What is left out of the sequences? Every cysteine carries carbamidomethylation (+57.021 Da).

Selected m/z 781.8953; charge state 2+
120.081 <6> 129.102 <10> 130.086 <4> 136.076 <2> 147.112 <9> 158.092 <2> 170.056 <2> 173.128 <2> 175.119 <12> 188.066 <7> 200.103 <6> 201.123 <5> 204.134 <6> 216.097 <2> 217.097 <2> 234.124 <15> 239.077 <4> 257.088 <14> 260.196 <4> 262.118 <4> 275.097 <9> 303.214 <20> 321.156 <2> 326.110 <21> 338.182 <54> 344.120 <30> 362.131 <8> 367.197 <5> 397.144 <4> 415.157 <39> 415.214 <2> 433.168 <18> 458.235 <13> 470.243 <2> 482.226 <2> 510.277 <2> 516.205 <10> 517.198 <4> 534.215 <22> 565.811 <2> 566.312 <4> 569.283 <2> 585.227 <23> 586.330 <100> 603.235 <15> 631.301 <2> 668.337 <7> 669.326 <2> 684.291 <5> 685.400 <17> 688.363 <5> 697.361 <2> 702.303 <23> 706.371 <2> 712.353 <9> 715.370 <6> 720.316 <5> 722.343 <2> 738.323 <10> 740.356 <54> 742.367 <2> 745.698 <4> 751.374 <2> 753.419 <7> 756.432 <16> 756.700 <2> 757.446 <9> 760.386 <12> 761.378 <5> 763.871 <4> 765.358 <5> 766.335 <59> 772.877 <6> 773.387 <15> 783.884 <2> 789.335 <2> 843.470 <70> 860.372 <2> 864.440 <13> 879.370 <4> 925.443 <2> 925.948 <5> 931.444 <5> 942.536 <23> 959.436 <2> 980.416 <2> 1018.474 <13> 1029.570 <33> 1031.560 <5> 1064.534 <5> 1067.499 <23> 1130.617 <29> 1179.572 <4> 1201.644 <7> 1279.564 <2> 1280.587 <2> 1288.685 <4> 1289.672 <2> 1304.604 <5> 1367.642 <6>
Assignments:
- 147.11: y1 +K
- 303.21: y2 +R
- 586.33: y5 +PAD
- 685.40: y6 +V
- 756.43: y7 +A
- 843.47: y8 +S
- 942.54: y9 +V
- 1029.57: y10 +S
- 1130.62: y11 +T
- 565.81: y11 2+
- 1201.64: y12 +A
- 1288.69: y13 +S
- 688.36: y14 2+ +S
- 188.07: b2 +[+43.0058]-GS
- 275.10: b3 +S
- 362.13: b4 +S
- 433.17: b5 +A
- 534.22: b6 +T
- 720.32: b8 +SV
- 129.10: y1-H2O
- 130.09: y1-NH3
- 170.06: b2-H2O
- 257.09: b3-H2O
- 344.12: b4-H2O
- 415.16: b5-H2O
- 516.21: b6-H2O
- 603.24: b7-H2O
- 702.30: b8-H2O
- 789.34: b9-H2O
- 860.37: b10-H2O
- 959.44: b11-H2O
Best candidate: [+43.0058]-GSSSATSVSAVPADRK
ID confidence: very high, 99%
Modified residues: carbamylation on the N-terminus | Error: +4.1 ppm | Explained intensity: 50% | Cleavages seen: 12 of 15 | Organism: Homo sapiens | Order taken from the database: G1-S2, P12-D14

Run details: The sample was obtained from Homo sapiens. Sample conditions: material: cell line; strain: KURAMOCHI. Protein cleavage by trypsin. The data were collected using HCD fragmentation.